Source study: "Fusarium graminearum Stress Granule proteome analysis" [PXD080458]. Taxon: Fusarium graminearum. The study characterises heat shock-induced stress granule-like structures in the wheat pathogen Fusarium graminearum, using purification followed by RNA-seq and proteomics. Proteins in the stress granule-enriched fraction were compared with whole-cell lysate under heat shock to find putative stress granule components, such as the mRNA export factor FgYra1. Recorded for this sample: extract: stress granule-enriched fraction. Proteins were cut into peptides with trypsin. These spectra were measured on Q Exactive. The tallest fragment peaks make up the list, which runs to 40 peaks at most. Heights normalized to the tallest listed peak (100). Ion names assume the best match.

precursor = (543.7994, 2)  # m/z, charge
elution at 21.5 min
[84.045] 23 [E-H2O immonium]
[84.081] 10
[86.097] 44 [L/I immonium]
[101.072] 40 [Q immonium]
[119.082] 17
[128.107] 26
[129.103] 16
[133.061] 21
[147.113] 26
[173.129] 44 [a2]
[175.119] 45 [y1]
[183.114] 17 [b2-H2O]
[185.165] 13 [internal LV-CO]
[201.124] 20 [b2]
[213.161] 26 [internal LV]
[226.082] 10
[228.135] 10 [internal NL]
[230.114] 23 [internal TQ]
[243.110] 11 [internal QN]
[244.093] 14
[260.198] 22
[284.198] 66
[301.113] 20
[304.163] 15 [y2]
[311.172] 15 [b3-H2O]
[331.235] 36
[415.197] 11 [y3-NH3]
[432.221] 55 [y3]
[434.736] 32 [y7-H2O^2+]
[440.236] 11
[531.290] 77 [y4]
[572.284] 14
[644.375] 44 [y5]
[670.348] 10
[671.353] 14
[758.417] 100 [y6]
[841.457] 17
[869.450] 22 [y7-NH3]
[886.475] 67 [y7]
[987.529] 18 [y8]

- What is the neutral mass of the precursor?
  It is 1085.584 Da, since (m/z − 1.00728) × 2 gives that value.

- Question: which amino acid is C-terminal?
  Arginine, written R.

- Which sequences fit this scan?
  - VTQNLVQER (confident, 99%)